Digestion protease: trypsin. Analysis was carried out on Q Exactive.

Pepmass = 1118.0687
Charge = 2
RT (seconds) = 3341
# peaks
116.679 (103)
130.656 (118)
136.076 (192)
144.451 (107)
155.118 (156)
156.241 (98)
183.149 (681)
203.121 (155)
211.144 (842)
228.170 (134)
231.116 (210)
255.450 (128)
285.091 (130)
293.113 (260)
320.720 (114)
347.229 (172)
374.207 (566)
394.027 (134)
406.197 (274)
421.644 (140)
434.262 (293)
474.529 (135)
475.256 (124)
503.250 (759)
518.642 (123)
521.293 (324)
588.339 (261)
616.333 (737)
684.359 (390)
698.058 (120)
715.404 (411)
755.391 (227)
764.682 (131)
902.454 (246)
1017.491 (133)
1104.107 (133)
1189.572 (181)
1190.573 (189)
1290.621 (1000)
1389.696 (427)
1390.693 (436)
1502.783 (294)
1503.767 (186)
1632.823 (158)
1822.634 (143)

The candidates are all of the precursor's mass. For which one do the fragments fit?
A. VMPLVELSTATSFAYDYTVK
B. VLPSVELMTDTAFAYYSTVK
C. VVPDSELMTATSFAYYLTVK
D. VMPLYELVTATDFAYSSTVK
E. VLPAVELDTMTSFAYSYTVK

D fits best. Totals of matched b and y ions: 2 for A, 2 for B, 1 for C, 12 for D and 1 for E.

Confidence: confident
Ions assigned:
- imm. Y, 136.076
- a2, 203.121
- y2-H2O, 228.170
- b2, 231.116
- y3, 347.229
- int(PLY), 374.207
- int(LYE), 406.197
- y4, 434.262
- int(PLYE), 503.250
- y5, 521.293
- int(PLYEL), 616.333
- y6, 684.359
- int(PLYELV), 715.404
- y7, 755.391
- y8, 902.454
- y9, 1017.491
- y11, 1189.572
- y11 iso1, 1190.573
- y12, 1290.621
- y13, 1389.696
- y13 iso1, 1390.693
- y14, 1502.783